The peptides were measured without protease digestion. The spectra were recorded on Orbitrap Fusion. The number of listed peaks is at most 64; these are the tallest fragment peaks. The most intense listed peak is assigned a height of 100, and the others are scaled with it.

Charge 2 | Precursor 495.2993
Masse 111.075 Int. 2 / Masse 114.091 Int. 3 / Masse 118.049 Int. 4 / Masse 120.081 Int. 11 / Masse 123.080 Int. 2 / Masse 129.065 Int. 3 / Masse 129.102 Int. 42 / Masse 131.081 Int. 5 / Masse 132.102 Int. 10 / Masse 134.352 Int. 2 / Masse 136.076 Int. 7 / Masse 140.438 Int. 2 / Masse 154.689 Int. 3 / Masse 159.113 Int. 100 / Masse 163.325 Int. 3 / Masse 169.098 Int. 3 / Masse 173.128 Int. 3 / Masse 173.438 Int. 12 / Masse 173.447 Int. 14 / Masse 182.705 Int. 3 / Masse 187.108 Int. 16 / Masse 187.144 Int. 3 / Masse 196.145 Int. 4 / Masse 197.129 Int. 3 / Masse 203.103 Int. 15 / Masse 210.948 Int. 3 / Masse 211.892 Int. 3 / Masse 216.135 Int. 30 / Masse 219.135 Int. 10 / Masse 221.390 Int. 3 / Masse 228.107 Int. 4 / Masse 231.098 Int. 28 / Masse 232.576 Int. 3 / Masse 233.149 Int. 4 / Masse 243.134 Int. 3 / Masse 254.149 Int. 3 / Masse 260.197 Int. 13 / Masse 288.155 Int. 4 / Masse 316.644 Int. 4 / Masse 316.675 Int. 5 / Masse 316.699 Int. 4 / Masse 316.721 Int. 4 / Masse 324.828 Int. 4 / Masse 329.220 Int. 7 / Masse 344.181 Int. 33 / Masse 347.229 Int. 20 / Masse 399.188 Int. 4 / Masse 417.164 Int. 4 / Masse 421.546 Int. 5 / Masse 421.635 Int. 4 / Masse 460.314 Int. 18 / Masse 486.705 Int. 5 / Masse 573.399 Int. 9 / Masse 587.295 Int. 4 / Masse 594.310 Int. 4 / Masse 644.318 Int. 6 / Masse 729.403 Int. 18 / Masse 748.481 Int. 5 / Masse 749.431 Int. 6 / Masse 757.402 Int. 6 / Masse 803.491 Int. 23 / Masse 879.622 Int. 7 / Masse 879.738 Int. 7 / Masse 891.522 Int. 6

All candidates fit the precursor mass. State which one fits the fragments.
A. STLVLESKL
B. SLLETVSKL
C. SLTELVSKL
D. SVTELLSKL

D
Ion types: b and y; matched: 3 for A, 3 for B, 3 for C and 8 for D.

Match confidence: 99%
Peak annotations:
132.102,y1
260.197,y2
347.229,y3
460.314,y4
573.399,y5
803.491,y7
187.108,b2
288.155,b3
114.091,y1-H2O
329.220,y3-H2O
169.098,b2-H2O
399.188,b4-H2O
159.113,a2
344.181,int(TEL)